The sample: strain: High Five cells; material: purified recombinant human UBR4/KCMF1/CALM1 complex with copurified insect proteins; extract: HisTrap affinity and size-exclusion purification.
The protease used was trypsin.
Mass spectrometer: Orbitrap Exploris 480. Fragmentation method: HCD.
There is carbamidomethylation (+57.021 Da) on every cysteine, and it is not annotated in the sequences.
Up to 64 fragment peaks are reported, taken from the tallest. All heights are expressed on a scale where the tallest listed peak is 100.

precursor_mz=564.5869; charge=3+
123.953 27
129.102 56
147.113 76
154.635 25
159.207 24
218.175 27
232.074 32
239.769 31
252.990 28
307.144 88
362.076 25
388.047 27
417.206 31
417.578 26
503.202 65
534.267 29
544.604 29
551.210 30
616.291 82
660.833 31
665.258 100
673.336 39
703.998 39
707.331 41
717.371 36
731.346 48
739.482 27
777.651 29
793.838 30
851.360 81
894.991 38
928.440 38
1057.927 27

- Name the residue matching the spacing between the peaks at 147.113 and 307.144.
  The interval measures 160.031 and matches cysteine (C) with carbamidomethylation, residue mass 160.031.

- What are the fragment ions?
  * 147.113 = y1
* 307.144 = y2
* 551.210 = y4
* 665.258 = y5
* 851.360 = y7
* 673.336 = y11++
* 232.074 = b2
* 503.202 = b4
* 616.291 = b5
* 928.440 = b8
* 129.102 = y1-H2O

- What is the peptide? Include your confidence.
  {"ACDRLPQSVNDECK": "99%"}

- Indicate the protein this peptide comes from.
  Pulmonary surfactant-associated protein B (LOC113497828, A0A7E5VYH6), residues 593 to 606.

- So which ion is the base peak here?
  The ion y5 gives the peak at m/z 665.258; it corresponds to the last 5 residues (NDECK), charge 1+.